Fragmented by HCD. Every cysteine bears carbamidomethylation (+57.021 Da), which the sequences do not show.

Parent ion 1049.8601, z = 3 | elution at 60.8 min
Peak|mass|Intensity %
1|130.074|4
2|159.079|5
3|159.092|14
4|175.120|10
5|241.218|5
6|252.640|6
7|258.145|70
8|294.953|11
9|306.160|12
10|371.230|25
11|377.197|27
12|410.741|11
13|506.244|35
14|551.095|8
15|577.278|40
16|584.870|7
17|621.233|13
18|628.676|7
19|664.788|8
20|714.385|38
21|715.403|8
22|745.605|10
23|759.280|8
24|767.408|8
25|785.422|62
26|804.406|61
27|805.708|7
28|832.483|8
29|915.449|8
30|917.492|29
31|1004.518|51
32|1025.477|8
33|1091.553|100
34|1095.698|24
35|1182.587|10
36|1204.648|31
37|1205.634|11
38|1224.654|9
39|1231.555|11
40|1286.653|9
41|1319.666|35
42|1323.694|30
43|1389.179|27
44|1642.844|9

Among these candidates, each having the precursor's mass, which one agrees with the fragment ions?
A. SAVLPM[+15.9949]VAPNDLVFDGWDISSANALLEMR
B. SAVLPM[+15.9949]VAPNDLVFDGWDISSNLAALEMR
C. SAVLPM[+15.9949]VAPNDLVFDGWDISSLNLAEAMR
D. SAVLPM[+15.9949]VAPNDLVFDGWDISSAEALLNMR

C

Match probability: 0.99
Peak labels:
159.079 b(2)
159.092 imm W
175.120 y(1)
258.145 b(3)
306.160 y(2)
371.230 b(4)
377.197 y(3)
506.244 y(4)
577.278 y(5)
714.385 b(7)
767.408 b(8)-H2O
785.422 b(8)
804.406 y(7)
917.492 y(8)
1004.518 y(9)
1091.553 y(10)
1204.648 y(11)
1319.666 y(12)
1323.694 b(13)
1389.179 y(25) 2+
1642.844 b(16)